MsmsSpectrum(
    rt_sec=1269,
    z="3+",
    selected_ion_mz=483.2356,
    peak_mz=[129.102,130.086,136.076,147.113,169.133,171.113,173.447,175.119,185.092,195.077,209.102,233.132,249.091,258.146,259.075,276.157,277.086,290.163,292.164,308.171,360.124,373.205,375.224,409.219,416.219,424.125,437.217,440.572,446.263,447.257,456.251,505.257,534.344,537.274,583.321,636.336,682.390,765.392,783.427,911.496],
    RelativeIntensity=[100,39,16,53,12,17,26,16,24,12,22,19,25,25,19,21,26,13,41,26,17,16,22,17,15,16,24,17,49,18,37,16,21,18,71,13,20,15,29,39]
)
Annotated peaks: y1 147.113; y2 276.157; y3 375.224; y4 446.263; y5 583.321; y5^2 292.164; y6 682.390; y9 911.496; y9^2 456.251; b2 277.086; b3 424.125; y1-H2O 129.102; y1-NH3 130.086; y2-H2O 258.146; b2-H2O 259.075; b3-CH4SO 360.124; a2 249.091; internal LG 171.113; internal HA 209.102; internal VHA 308.171; internal ATVH 409.219; internal HAVE 437.217
Peptide call: M[Oxidation]EM[Oxidation]LGATVHAVEK, probability 99%
Molecular formula: C60H102N16O21S2; Precursor mass error: +0.2 ppm; Bonds covered: 9 of 12; Species: Fusobacterium nucleatum; Residues whose order the peaks leave open: M1-E2, G5-T7

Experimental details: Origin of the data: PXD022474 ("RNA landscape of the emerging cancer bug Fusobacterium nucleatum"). The material is from Fusobacterium nucleatum subsp. nucleatum ATCC 23726. Sample details: strain: ATCC 23726. Cleavage enzyme: trypsin. Data were collected with HCD fragmentation on Orbitrap Fusion.